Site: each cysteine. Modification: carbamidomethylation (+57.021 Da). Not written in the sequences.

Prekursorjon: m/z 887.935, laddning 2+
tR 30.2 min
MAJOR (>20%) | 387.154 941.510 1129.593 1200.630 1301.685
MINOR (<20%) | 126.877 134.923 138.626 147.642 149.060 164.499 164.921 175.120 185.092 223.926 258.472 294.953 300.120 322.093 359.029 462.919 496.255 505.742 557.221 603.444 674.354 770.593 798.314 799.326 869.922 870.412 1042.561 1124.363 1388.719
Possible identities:
#1 PSDSSTASTPVAEQIER [99%]
Modified residues: none; Molecular formula: C72H119N21O31; Calculated monoisotopic mass: 1773.8381 Da; Backbone bonds with an ion: 10 of 16; Source protein: Drebrin (DBN1, Q16643); Protein positions: 338-354; Organism: Homo sapiens; Precursor neutral mass: 1773.855 Da; Residues the ladder does not order: P1-S2, P10-A12, E13-E16
Identified fragments: y1 at 175.120 | b2 at 185.092 | b3 at 300.120 | b4 at 387.154 | b6-H2O at 557.221 | y5 at 674.354 | y8 at 941.510 | y9 at 1042.561 | y10 at 1129.593 | y11 at 1200.630 | y12 at 1301.685 | y13 at 1388.719

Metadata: The sample was prepared from Homo sapiens. Precursors were fragmented using HCD.